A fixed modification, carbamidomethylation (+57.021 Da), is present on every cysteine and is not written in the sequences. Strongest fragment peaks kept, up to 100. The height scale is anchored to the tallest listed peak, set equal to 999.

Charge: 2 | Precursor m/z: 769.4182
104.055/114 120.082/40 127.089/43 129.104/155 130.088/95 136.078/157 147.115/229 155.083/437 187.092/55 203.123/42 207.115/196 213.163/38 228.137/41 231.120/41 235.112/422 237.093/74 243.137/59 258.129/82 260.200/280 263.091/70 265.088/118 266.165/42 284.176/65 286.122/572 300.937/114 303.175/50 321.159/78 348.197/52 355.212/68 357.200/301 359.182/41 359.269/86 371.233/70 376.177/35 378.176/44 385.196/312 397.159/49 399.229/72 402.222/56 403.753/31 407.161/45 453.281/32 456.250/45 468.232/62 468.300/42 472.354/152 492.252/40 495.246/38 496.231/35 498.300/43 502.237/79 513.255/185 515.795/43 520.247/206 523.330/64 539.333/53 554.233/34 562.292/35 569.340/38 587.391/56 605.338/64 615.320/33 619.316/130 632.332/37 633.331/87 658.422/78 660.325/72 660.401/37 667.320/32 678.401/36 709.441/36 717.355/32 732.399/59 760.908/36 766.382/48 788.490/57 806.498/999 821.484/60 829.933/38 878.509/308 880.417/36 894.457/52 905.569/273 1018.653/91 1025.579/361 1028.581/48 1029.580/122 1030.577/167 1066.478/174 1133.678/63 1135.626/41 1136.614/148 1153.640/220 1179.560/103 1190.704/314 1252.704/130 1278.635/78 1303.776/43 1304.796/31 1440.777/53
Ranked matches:
1) PGMVQFGYADLVIK - very strong, 99%
Modified residues: none; Calculated monoisotopic mass: 1536.8010 Da; Precursor mass error: +13.5 ppm; Intensity explained: 56%; Protein's organism: Carnobacterium maltaromaticum; Observed mass: 1536.822 Da; Cleavage: one end was not made by the enzyme; Stretches of unproven order: A9-D10
Annotated peaks: 104.055 [imm. M]; 120.082 [imm. F]; 127.089 [a2]; 129.104 [y1-H2O]; 130.088 [y1-NH3]; 136.078 [imm. Y]; 147.115 [y1]; 155.083 [b2]; 203.123 [int. MV-CO]; 207.115 [int. YA-CO]; 213.163 [int. LV]; 228.137 [int. VQ]; 231.120 [int. MV]; 235.112 [int. YA]; 258.129 [a3]; 260.200 [y2]; 286.122 [b3]; 357.200 [a4]; 359.182 [int. MVQ]; 359.269 [y3]; 385.196 [b4]; 399.229 [int. ADLV]; 407.161 [int. GYAD]; 472.354 [y4]; 495.246 [b5-H2O]; 496.231 [b5-NH3]; 513.255 [b5]; 632.332 [a6]; 658.422 [y6]; 660.325 [b6]; 717.355 [b7]; 760.908 [p-NH3++]; 821.484 [y7]; 878.509 [y8]; 880.417 [b8]; 1025.579 [y9]; 1066.478 [b10]; 1135.626 [y10-H2O]; 1136.614 [y10-NH3]; 1153.640 [y10]; 1179.560 [b11]; 1252.704 [y11]; 1278.635 [b12]; 1440.777 [y13]

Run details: Recorded for this sample: material: bacterial cells; medium: meat simulation medium; time: exponential growth phase. Protein digestion was performed with trypsin. Spectra were acquired by HCD fragmentation; the instrument was Q Exactive HF-X.